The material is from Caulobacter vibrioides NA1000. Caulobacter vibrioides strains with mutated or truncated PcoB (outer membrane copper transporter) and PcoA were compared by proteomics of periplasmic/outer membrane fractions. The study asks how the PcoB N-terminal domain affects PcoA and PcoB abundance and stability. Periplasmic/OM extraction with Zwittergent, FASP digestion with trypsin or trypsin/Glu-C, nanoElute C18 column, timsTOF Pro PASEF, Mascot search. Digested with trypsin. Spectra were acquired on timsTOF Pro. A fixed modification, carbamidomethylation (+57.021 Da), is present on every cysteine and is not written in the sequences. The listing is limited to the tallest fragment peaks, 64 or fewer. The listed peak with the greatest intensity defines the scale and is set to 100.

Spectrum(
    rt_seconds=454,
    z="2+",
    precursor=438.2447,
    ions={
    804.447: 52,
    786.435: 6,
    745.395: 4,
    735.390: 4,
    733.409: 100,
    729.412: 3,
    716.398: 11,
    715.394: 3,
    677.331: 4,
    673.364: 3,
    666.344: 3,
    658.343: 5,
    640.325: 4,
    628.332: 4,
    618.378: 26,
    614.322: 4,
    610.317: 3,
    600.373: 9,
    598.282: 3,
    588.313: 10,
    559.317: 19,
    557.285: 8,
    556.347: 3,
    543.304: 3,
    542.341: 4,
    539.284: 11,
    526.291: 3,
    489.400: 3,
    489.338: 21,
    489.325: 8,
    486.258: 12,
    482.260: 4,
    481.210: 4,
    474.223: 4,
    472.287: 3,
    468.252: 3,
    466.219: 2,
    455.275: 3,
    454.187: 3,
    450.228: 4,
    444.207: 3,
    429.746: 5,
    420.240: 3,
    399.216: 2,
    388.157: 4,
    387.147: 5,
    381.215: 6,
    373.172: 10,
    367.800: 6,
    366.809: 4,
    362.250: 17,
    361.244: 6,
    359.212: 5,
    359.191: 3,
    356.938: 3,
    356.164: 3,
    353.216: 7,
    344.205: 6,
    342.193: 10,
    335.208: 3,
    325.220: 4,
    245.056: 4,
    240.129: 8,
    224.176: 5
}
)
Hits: {"AADEKLTK": "99%"}
Mods: none
Formula: C37H66N10O14
Calculated mass: 874.4760 Da
Error: -1.3 ppm
Backbone bonds with an ion: 6 of 7
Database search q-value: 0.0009
Source protein: DNA-binding protein HU (CCNA_02416, A0A0H3CAE3)
Protein positions: 12-19
Measured neutral mass: 874.475 Da
Cleavage: one end was not made by the enzyme
Labelled peaks:
ion	m/z
y3	361.244
int. DEK	373.172
b4	387.147
int. ADEK	444.207
int. DEKL	486.258
y4	489.338
y5-H2O	600.373
b6-H2O	610.317
y5	618.378
b6	628.332
y6-H2O	715.394
y6	733.409
y7-H2O	786.435
y7	804.447